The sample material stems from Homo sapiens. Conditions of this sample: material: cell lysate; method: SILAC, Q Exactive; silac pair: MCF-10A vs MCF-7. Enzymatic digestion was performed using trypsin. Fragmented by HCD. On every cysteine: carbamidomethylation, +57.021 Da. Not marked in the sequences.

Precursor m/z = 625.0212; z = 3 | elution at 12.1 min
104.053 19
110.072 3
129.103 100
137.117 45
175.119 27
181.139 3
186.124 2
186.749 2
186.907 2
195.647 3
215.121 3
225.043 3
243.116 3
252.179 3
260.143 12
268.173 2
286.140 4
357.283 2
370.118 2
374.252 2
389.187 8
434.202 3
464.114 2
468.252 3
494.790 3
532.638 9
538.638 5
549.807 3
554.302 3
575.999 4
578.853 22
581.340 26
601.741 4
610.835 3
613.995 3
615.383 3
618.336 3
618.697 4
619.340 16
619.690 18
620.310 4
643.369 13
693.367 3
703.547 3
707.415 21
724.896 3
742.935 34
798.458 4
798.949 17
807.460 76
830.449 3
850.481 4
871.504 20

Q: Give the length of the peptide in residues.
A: The peptide is 15 residues long.

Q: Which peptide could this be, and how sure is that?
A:
- MKEAKEKRQEQIAKR	0.99

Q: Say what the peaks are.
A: 104.053 Imm-M | 175.119 y1 | 243.116 b2-NH3 | 260.143 b2 | 374.252 y3 | 389.187 b3 | 538.638 y13+++ | 578.853 y9++ | 581.340 y14+++ | 619.340 precursor-NH3+++ | 643.369 y10++ | 707.415 y11++ | 742.935 y12++ | 798.458 y13-H2O++ | 798.949 y13-NH3++ | 807.460 y13++ | 871.504 y14++